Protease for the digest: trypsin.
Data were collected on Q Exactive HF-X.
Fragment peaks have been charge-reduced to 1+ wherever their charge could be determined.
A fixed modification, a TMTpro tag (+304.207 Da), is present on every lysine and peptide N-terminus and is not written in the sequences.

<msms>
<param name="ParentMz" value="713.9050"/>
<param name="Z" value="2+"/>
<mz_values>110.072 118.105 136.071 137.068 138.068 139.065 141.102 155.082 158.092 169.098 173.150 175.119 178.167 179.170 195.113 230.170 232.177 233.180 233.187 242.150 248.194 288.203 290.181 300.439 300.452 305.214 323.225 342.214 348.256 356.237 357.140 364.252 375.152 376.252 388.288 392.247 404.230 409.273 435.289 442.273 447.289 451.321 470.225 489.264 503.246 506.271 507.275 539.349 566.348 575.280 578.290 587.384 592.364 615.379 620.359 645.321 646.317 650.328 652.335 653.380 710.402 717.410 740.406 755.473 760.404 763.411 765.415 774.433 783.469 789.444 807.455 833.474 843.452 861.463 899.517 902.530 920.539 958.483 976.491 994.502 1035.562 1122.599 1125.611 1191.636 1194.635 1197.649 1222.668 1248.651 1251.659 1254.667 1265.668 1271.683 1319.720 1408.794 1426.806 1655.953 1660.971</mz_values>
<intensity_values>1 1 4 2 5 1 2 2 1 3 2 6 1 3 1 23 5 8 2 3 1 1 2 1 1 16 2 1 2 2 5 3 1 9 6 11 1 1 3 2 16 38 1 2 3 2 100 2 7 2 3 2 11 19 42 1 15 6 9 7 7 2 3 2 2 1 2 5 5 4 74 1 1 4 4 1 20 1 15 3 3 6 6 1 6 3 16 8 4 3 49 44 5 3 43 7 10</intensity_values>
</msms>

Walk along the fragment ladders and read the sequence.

The precursor m/z of 713.9050 at charge 2+ translates to a neutral mass of 1425.795 Da.

y ladder from the C-terminus, baseline water + proton = 19.018:
y1 451.321: +432.303 = K(+304.21)
y2 566.348: +115.027 = D
y3 653.380: +87.032 = S
y4 710.402: +57.022 = G
y5 807.455: +97.053 = P
y6 920.539: +113.084 = L/I
y7 1035.562: +115.023 = D
The whole peptide (MH+) lies 391.24 above the last y ion, matching S with the terminal +304.21

Reading from the N-terminal end, the b series starts at a proton (1.007):
b1 392.247: +391.240 = S with the terminal +304.21
b2 507.275: +115.028 = D
b3 620.359: +113.084 = L/I
b4 717.410: +97.051 = P
b5 774.433: +57.023 = G
b6 861.463: +87.030 = S
b7 976.491: +115.028 = D
Difference between MH+ less water and the last b ion: 432.30 = K(+304.21)

The peptide in the match is SDLPGSDK, at 1425.796 Da by calculation. Caveat: nothing in these steps tells L from I.

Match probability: 99%
Fragment matches: 155.082 = internal PG, 305.214 = whole tag, 357.140 = internal PGSD, 364.252 = a1, 392.247 = b1, 404.230 = y5++, 451.321 = y1, 489.264 = b2-H2O, 507.275 = b2, 566.348 = y2, 592.364 = a3, 620.359 = b3, 653.380 = y3, 710.402 = y4, 717.410 = b4, 774.433 = b5, 789.444 = y5-H2O, 807.455 = y5, 833.474 = a6, 843.452 = b6-H2O, 861.463 = b6, 902.530 = y6-H2O, 920.539 = y6, 958.483 = b7-H2O, 976.491 = b7, 1035.562 = y7, 1426.806 = precursor